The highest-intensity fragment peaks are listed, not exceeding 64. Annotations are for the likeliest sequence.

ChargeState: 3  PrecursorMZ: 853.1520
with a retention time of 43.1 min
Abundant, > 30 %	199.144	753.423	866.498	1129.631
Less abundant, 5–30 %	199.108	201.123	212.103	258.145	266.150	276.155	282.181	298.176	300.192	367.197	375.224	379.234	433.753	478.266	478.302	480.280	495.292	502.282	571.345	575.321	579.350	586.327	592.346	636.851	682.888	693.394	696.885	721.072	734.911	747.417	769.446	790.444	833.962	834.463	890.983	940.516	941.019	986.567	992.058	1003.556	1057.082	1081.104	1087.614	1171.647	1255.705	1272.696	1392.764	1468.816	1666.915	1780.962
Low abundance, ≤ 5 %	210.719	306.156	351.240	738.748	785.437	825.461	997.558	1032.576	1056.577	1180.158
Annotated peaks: 276.155 y2, 375.224 y3, 571.345 y5, 769.446 y7, 866.498 y8, 433.753 y8²⁺, 1003.556 y9, 502.282 y9²⁺, 1171.647 y11, 586.327 y11²⁺, 1272.696 y12, 636.851 y12²⁺, 1468.816 y14, 734.911 y14²⁺, 785.437 y15²⁺, 1666.915 y16, 833.962 y16²⁺, 1780.962 y17, 890.983 y17²⁺, 940.516 y18²⁺, 1032.576 y20²⁺, 1081.104 y21²⁺, 1129.631 y22²⁺, 753.423 y22³⁺, 1180.158 y23²⁺, 199.144 b2, 300.192 b3, 258.145 y2-H2O, 1056.577 y10-H2O, 282.181 b3-H2O, 379.234 b4-H2O, 199.108 internal TP, 201.123 internal VT, 212.103 internal NP, 266.150 internal PPA, 298.176 internal VTP, 306.156 internal PAH, 367.197 internal TPPA, 478.302 internal PPAIV, 495.292 internal PAIVN, 592.346 internal PPAIVN, 834.463 y16²⁺ isotope, 941.019 y18²⁺ isotope
Leading candidate: VVTPPAIVNPTPVTPAHPPTPVVEK
Estimated probability: 0.99
Modified residues: none | Elemental formula: C119H193N29O33 | Precursor error: +1.0 ppm | Explained intensity: 81% | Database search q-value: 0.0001 | Protein: Uncharacterized protein slr1353 (slr1353, P42350) | Taxon: Synechocystis sp. | Residues whose order the peaks leave open: A6-I7, P12-V13, P15-A16, P19-T20, P21-V22, E24-K25

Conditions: Species of origin: Synechocystis sp. PCC 6803 substr. GT-I. Conditions of this sample: strain: PCC 6803 substrain GT-I; material: cells; medium: BG-11; setting: turbidostat photobioreactor, artificial day-night light regime, 7% CO2. Proteolytic enzyme: trypsin. Instrument used: Q Exactive HF. Fragmentation used: HCD.